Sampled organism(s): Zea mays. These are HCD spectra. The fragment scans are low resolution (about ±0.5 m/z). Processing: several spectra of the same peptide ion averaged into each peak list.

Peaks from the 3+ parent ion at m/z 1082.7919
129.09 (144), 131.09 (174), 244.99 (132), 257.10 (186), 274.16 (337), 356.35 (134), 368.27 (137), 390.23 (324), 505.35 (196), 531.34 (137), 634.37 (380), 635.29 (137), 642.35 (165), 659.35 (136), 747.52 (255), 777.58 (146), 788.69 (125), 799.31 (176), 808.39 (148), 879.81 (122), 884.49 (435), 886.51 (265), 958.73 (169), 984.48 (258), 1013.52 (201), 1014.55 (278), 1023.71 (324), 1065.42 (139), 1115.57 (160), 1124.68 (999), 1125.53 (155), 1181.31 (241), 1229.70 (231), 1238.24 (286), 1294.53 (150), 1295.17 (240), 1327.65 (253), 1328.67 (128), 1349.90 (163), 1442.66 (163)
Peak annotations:
390.23  y3
505.35  y4
634.37  y5
747.52  y6
884.49  y7
1013.52  y8
1327.65  y11
1442.66  y12
1023.71  y17++
1124.68  y19++
1181.31  y20++
1238.24  y21++
1294.53  y22++
274.16  b2
531.34  b4
659.35  b5
886.51  b7
777.58  y13-H2O++
1014.55  y17-H2O++
1115.57  y19-H2O++
642.35  b5-NH3
635.29  y5 M+1
1328.67  y11 M+1
Sequences that fit:
1. LC[Carbamidomethyl]EQQLNISDETEDEDANEEHIEDTNR (99%)
Chemical formula: C128H200N38O59S
Theoretical neutral mass: 3245.3539 Da
Cleavages seen: 15 of 26
Order not fixed by the main ion series: L1-C2, E3-Q4, S9-D10, E11-E15, A17-E19, T25-R27